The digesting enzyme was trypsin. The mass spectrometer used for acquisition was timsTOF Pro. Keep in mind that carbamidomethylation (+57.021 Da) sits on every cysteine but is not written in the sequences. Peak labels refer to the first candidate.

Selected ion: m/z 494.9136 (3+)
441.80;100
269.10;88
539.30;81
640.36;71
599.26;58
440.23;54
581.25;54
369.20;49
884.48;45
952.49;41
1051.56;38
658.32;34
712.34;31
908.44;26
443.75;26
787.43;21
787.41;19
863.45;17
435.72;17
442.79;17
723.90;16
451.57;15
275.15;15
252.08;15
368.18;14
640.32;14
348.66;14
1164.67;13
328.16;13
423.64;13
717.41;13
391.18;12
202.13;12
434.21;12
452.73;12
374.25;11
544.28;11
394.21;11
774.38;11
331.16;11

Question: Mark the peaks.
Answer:
mz,ion
269.10,b2
331.16,int VSGS
348.66,b7++
368.18,b3
369.20,y3
394.21,y7++
440.23,y4
539.30,y5
581.25,b6-H2O
599.26,b6
640.36,y6
787.41,y7
884.48,y8

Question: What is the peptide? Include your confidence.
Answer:
1. MHVSGSPFTVAHGR (99%)

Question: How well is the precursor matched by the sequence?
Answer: With a calculated m/z of 494.9139, the error comes to -0.5 ppm.

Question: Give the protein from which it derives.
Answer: Response regulator PleD (pleD, B8GZM2), residues 393 to 406.

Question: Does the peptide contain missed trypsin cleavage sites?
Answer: No site was missed.

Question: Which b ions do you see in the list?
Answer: b2, b3, b6 and b7.